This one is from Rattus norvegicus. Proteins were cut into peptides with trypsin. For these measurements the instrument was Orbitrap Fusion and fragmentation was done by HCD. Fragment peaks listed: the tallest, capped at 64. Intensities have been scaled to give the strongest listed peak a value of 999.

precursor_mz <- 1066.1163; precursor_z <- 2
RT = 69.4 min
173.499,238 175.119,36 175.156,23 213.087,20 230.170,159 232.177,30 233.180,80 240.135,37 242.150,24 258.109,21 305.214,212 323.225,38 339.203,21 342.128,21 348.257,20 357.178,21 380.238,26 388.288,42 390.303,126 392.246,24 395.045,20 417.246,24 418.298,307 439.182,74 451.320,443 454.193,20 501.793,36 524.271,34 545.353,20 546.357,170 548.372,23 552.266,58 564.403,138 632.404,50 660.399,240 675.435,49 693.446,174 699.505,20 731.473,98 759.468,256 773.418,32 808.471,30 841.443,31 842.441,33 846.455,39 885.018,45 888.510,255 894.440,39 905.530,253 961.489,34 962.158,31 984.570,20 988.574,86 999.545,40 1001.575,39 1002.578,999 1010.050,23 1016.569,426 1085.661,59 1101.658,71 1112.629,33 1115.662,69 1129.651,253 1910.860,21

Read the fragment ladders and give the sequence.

The precursor ion (m/z 1066.1163, charge 2+) has a neutral mass of 2130.218 Da.

y ladder, read from the C-terminal end, beginning with water plus a proton (19.018):
y1 451.320: +432.302 = K(+304.21)
y2 564.403: +113.083 = L/I
y3 693.446: +129.043 = E
y4 808.471: +115.025 = D
y5 905.530: +97.059 = P
y6 1002.578: +97.048 = P
y7 1115.662: +113.084 = L/I
MH+ exceeds the last y ion by 1015.56, corresponding to a gap, not read here

b series, N-terminal end first, starting from the mass of a proton (1.007):
b1 418.298: +417.291 = L/I with the terminal +304.21
b2 546.357: +128.059 = Q
b3 660.399: +114.042 = N
b4 759.468: +99.069 = V
b5 888.510: +129.042 = E
b6 1016.569: +128.059 = Q
b7 1129.651: +113.082 = L/I

The spectrum is assigned to (+304.21)-LQNVEQLPPDEIK(+304.21), calculated mass 2130.218 Da. The ladders do not distinguish L from I.

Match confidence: almost certain, 99%
Labelled peaks:
mz,ion
213.087,internal PD
242.150,internal QL
258.109,internal EQ
305.214,whole tag
339.203,internal QLP
342.128,internal PDE
357.178,internal VEQ
390.303,a1
418.298,b1
439.182,internal PPDE
451.320,y1
501.793,y6^2
546.357,b2
552.266,internal PPDEI
564.403,y2
632.404,a3
660.399,b3
675.435,y3-H2O
693.446,y3
731.473,a4
759.468,b4
808.471,y4
888.510,b5
905.530,y5
984.570,y6-H2O
988.574,a6
999.545,b6-NH3
1002.578,y6
1016.569,b6
1101.658,a7
1112.629,b7-NH3
1115.662,y7
1129.651,b7